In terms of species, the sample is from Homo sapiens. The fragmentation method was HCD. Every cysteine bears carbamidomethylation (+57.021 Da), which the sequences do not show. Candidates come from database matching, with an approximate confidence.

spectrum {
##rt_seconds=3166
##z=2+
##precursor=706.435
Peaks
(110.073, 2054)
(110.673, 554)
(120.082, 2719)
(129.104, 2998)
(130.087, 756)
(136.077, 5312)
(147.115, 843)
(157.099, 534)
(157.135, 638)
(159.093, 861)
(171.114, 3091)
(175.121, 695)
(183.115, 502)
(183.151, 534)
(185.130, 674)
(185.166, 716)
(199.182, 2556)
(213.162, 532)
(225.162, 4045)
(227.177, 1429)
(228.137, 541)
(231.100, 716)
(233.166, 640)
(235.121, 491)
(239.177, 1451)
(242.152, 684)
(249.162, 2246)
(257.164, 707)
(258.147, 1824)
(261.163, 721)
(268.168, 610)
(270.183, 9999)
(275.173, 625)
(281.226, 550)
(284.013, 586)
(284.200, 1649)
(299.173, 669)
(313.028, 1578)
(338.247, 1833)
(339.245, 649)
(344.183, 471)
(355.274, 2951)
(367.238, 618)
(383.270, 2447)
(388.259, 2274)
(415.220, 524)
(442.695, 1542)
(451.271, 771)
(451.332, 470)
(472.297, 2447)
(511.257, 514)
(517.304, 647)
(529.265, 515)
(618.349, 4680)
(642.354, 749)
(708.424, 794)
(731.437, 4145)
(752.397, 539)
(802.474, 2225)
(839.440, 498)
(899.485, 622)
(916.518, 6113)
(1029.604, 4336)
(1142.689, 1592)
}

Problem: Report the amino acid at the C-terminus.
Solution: Lysine, i.e. K.

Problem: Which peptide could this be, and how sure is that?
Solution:
* IGVLLNAITELQK: 0.99

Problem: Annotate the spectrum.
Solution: y1-H2O+ (129.104), y1-NH3+ (130.087), y1+ (147.115), internal GV (157.099), internal AI-CO (157.135), b2+ (171.114), internal AI (185.130), internal VL-CO (185.166), internal LL-CO (199.182), internal VL (213.162), internal LL (227.177), internal LN (228.137), internal TE (231.100), internal LQ (242.152), y2-H2O+ (257.164), y2-NH3+ (258.147), b3+ (270.183), y2+ (275.173), internal LNA (299.173), internal ITE (344.183), a4+ (355.274), b4+ (383.270), y3+ (388.259), internal AITE (415.220), y4+ (517.304), y5+ (618.349), y6+ (731.437), y7+ (802.474), y8-NH3+ (899.485), y8+ (916.518), y9+ (1029.604), y10+ (1142.689)

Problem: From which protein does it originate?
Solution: Protein MEMO1 (MEMO1, Q9Y316), residues 249 to 261.

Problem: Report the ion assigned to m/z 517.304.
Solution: The peak at m/z 517.304 is y4+: the last 4 residues (ELQK), charge 1+.

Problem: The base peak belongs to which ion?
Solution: The ion b3+ accounts for m/z 270.183: the first 3 residues (IGV), charge 1+.